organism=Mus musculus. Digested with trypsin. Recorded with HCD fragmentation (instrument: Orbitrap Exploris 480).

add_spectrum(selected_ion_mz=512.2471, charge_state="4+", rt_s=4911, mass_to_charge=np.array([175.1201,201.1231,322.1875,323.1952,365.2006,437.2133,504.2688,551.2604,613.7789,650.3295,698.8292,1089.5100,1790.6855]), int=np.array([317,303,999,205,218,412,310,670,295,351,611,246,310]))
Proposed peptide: GLHEFDSLRDPEVNDFR (prob. 90%)
Mods: none; Chemical formula: C89H132N26O30; Calculated monoisotopic mass: 2044.9603 Da; Matched intensity: 70%; Cleavages seen: 5 of 16; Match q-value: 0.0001; Precursor neutral mass: 2044.959 Da; Order not fixed by the main ion series: G1-E4, F5-E12, N14-D15
Identified fragments:
175.12 y(1)
201.12 internal SL
322.19 y(2)
437.21 b(4)
551.26 y(4)
650.33 y(5)
698.83 b(12)^2